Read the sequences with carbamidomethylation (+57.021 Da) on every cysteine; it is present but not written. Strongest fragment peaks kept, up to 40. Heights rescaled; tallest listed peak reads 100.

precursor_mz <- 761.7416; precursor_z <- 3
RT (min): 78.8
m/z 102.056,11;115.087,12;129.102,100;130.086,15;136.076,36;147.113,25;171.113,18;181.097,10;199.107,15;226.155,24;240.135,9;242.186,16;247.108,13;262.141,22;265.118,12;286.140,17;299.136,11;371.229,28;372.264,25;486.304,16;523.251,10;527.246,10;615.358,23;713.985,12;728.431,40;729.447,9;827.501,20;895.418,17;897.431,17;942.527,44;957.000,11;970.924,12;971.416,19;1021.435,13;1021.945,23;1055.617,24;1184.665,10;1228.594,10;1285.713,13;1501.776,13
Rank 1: IKEPSNLN[Deamidated]TTELDVIENPKK
Estimated confidence: more likely than not
Other candidates: IKEPSN[Deamidated]LNTTELDVIENPKK - less likely
Localization is not certain.
Protein: Lipoprotein (HCBAA847_2157, A0AAI8QI34) | Taxon: Helicobacter cinaedi
Peaks accounted for, taking the likeliest candidate: 147.113 = y1, 372.264 = y3, 486.304 = y4, 728.431 = y6, 827.501 = y7, 942.527 = y8, 1055.617 = y9, 1184.665 = y10, 1285.713 = y11, 1501.776 = y13, 957.000 = y17²⁺, 242.186 = b2, 371.229 = b3, 1228.594 = b11, 129.102 = y1-H2O, 130.086 = y1-NH3, 299.136 = int. PSN, 527.246 = int. PSNLN[Deamidated], 102.056 = imm(E)

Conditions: Sampled organism(s): Helicobacter cinaedi CCUG 18818 = ATCC BAA-847. Experimental condition: strain: ATCC BAA-847. The digestion used trypsin. Measured on Q Exactive HF.